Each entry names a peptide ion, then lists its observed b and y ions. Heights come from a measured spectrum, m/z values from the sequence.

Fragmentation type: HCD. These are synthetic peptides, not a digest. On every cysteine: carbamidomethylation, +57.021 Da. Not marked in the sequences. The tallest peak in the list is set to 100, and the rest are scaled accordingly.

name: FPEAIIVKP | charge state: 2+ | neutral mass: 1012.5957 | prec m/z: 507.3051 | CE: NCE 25
m/z: 116.071 | y: 99 | label: y1
m/z: 244.166 | y: 25 | label: y2
m/z: 245.128 | y: 39 | label: b2
m/z: 433.771 | y: 100 | label: y8++
m/z: 671.376 | y: 33 | label: b6
m/z: 769.482 | y: 45 | label: y7
m/z: 770.445 | y: 81 | label: b7
m/z: 898.540 | y: 55 | label: b8

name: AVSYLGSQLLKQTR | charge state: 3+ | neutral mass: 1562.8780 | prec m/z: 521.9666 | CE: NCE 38
m/z: 171.113 | y: 56 | label: b2
m/z: 175.119 | y: 14 | label: y1
m/z: 258.145 | y: 16 | label: b3
m/z: 266.664 | y: 1 | label: y4++
m/z: 276.167 | y: 11 | label: y2
m/z: 379.748 | y: 5 | label: y6++
m/z: 404.225 | y: 34 | label: y3
m/z: 421.208 | y: 2 | label: b4
m/z: 443.777 | y: 6 | label: y7++
m/z: 487.293 | y: 20 | label: y8++
m/z: 515.804 | y: 64 | label: y9++
m/z: 532.320 | y: 60 | label: y4
m/z: 572.346 | y: 54 | label: y10++
m/z: 645.404 | y: 72 | label: y5
m/z: 653.878 | y: 8 | label: y11++
m/z: 697.394 | y: 17 | label: y12++
m/z: 758.488 | y: 58 | label: y6
m/z: 886.547 | y: 27 | label: y7
m/z: 973.579 | y: 27 | label: y8
m/z: 1030.600 | y: 100 | label: y9
m/z: 1143.684 | y: 29 | label: y10

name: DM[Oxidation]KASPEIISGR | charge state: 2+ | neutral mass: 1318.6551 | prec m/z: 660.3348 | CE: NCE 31
m/z: 175.119 | y: 4 | label: y1
m/z: 232.140 | y: 2 | label: y2
m/z: 263.070 | y: 25 | label: b2
m/z: 319.172 | y: 12 | label: y3
m/z: 386.222 | y: 1 | label: y7++
m/z: 391.165 | y: 10 | label: b3
m/z: 429.738 | y: 2 | label: y8++
m/z: 432.257 | y: 11 | label: y4
m/z: 462.202 | y: 22 | label: b4
m/z: 529.304 | y: 48 | label: y10++
m/z: 545.341 | y: 10 | label: y5
m/z: 549.234 | y: 13 | label: b5
m/z: 602.821 | y: 41 | label: y11++
m/z: 674.383 | y: 3 | label: y6
m/z: 771.436 | y: 86 | label: y7
m/z: 858.468 | y: 100 | label: y8
m/z: 888.413 | y: 1 | label: b8
m/z: 929.505 | y: 94 | label: y9
m/z: 1001.497 | y: 2 | label: b9
m/z: 1057.600 | y: 24 | label: y10

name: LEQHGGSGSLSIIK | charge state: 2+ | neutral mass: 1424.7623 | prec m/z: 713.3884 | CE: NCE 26
m/z: 147.113 | y: 50 | label: y1
m/z: 243.134 | y: 19 | label: b2
m/z: 260.197 | y: 42 | label: y2
m/z: 371.193 | y: 20 | label: b3
m/z: 373.281 | y: 5 | label: y3
m/z: 460.313 | y: 12 | label: y4
m/z: 508.251 | y: 30 | label: b4
m/z: 527.252 | y: 18 | label: b11++
m/z: 528.296 | y: 86 | label: y11++
m/z: 565.273 | y: 17 | label: b5
m/z: 592.325 | y: 51 | label: y12++
m/z: 622.294 | y: 4 | label: b6
m/z: 656.846 | y: 19 | label: y13++
m/z: 709.326 | y: 6 | label: b7
m/z: 717.451 | y: 11 | label: y7
m/z: 804.483 | y: 6 | label: y8
m/z: 861.504 | y: 26 | label: y9
m/z: 918.525 | y: 100 | label: y10
m/z: 966.464 | y: 6 | label: b10
m/z: 1053.496 | y: 30 | label: b11
m/z: 1055.584 | y: 46 | label: y11
m/z: 1166.580 | y: 44 | label: b12
m/z: 1279.664 | y: 30 | label: b13

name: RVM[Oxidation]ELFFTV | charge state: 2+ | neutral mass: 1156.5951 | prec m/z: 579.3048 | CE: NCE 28
m/z: 118.086 | y: 14 | label: y1
m/z: 219.134 | y: 68 | label: y2
m/z: 323.173 | y: 7 | label: b5++
m/z: 366.202 | y: 5 | label: y3
m/z: 396.707 | y: 4 | label: b6++
m/z: 403.212 | y: 3 | label: b3
m/z: 470.241 | y: 2 | label: b7++
m/z: 520.765 | y: 18 | label: b8++
m/z: 532.255 | y: 10 | label: b4
m/z: 645.339 | y: 38 | label: b5
m/z: 792.407 | y: 100 | label: b6
m/z: 939.476 | y: 90 | label: b7
m/z: 1040.523 | y: 19 | label: b8

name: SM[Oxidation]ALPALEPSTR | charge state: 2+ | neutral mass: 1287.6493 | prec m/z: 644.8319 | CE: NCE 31
m/z: 175.119 | y: 8 | label: y1
m/z: 235.075 | y: 19 | label: b2
m/z: 306.112 | y: 72 | label: b3
m/z: 419.196 | y: 11 | label: b4
m/z: 435.738 | y: 4 | label: y8++
m/z: 460.251 | y: 9 | label: y4
m/z: 589.294 | y: 3 | label: y5
m/z: 702.378 | y: 3 | label: y6
m/z: 773.415 | y: 4 | label: y7
m/z: 829.412 | y: 2 | label: b8
m/z: 870.468 | y: 100 | label: y8
m/z: 983.552 | y: 4 | label: y9
m/z: 1054.589 | y: 10 | label: y10

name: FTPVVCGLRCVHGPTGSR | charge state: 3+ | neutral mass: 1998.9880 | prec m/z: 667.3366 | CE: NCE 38
m/z: 175.119 | y: 39 | label: y1
m/z: 249.123 | y: 13 | label: b2
m/z: 319.172 | y: 5 | label: y3
m/z: 517.273 | y: 14 | label: y5
m/z: 574.294 | y: 33 | label: y6
m/z: 648.833 | y: 14 | label: y12++
m/z: 711.353 | y: 18 | label: y7
m/z: 728.848 | y: 48 | label: y13++
m/z: 778.383 | y: 94 | label: y14++
m/z: 810.422 | y: 6 | label: y8
m/z: 827.917 | y: 44 | label: y15++
m/z: 876.443 | y: 100 | label: y16++
m/z: 970.452 | y: 5 | label: y9

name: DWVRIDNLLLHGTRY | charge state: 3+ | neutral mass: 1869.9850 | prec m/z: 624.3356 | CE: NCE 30
m/z: 182.081 | y: 44 | label: y1
m/z: 302.114 | y: 5 | label: b2
m/z: 317.159 | y: 69 | label: y5++
m/z: 338.182 | y: 5 | label: y2
m/z: 373.701 | y: 32 | label: y6++
m/z: 430.243 | y: 9 | label: y7++
m/z: 439.230 | y: 5 | label: y3
m/z: 450.222 | y: 17 | label: b7++
m/z: 486.785 | y: 2 | label: y8++
m/z: 496.251 | y: 62 | label: y4
m/z: 506.764 | y: 22 | label: b8++
m/z: 543.806 | y: 14 | label: y9++
m/z: 557.283 | y: 3 | label: b4
m/z: 563.306 | y: 10 | label: b9++
m/z: 619.848 | y: 3 | label: b10++
m/z: 633.310 | y: 100 | label: y5
m/z: 657.862 | y: 3 | label: y11++
m/z: 688.378 | y: 18 | label: b11++
m/z: 716.888 | y: 3 | label: b12++
m/z: 735.912 | y: 3 | label: y12++
m/z: 746.394 | y: 61 | label: y6
m/z: 785.394 | y: 14 | label: b6
m/z: 845.463 | y: 6 | label: b14++
m/z: 859.478 | y: 10 | label: y7
m/z: 899.437 | y: 27 | label: b7
m/z: 1012.521 | y: 46 | label: b8
m/z: 1125.605 | y: 30 | label: b9
m/z: 1238.689 | y: 22 | label: b10

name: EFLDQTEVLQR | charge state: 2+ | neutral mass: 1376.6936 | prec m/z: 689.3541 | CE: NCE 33
m/z: 175.119 | y: 89 | label: y1
m/z: 277.118 | y: 83 | label: b2
m/z: 303.178 | y: 37 | label: y2
m/z: 416.262 | y: 57 | label: y3
m/z: 505.229 | y: 7 | label: b4
m/z: 515.330 | y: 49 | label: y4
m/z: 551.299 | y: 7 | label: y9++
m/z: 624.833 | y: 14 | label: y10++
m/z: 644.373 | y: 54 | label: y5
m/z: 745.420 | y: 88 | label: y6
m/z: 873.479 | y: 49 | label: y7
m/z: 988.506 | y: 100 | label: y8
m/z: 1101.590 | y: 47 | label: y9